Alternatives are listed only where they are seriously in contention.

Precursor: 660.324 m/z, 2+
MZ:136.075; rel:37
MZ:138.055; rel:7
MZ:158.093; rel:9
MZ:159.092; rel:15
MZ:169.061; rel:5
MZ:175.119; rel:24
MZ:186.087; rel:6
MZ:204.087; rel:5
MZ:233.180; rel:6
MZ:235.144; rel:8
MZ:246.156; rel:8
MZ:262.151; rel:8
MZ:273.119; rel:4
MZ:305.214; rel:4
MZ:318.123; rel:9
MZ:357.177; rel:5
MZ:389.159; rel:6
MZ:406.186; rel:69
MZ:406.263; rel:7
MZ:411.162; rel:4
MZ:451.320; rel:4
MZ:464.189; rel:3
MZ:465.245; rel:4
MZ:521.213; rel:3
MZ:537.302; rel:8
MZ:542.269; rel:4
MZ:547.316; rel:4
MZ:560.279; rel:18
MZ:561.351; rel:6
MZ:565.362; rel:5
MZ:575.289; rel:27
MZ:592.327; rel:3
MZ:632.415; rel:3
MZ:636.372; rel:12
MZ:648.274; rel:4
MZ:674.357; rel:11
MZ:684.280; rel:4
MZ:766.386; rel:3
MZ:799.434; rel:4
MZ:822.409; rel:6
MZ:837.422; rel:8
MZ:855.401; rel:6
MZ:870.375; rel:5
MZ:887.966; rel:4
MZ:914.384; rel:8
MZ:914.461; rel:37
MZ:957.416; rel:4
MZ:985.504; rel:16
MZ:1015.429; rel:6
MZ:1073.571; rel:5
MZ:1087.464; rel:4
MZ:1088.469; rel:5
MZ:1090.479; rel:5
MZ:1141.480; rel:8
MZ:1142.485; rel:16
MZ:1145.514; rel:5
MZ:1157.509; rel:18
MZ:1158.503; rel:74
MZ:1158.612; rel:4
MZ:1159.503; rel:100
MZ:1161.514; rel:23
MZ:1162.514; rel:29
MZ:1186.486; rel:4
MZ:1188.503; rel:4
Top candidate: (tmtpro)-TMVYDAC(cam)R (very high)
Mods: a TMTpro tag on the N-terminus and carbamidomethylation on C7
Measured neutral mass: 1318.633 Da
Cleavage: one end was not made by the enzyme
Order not shown by the fragments: none
Fragment ions:
immonium Y: 136.075
y1-NH3: 158.093
y1: 175.119
intact tag: 305.214
y2-NH3: 318.123
y3-NH3: 389.159
y3: 406.186
b1: 406.263
y4: 521.213
b2: 537.302
b3: 636.372
y5: 684.280
b4: 799.434
y7: 914.384
b5: 914.461
b6: 985.504

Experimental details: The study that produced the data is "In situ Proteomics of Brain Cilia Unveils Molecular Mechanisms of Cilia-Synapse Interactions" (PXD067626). The sample is from Mus musculus. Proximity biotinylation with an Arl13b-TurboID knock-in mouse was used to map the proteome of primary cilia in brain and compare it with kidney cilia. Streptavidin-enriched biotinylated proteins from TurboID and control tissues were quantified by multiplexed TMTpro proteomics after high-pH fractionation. Sample details: extract: streptavidin-enriched biotinylated proteins; fraction: fraction 4. Peptides were generated by digestion with trypsin. Dissociation method: HCD.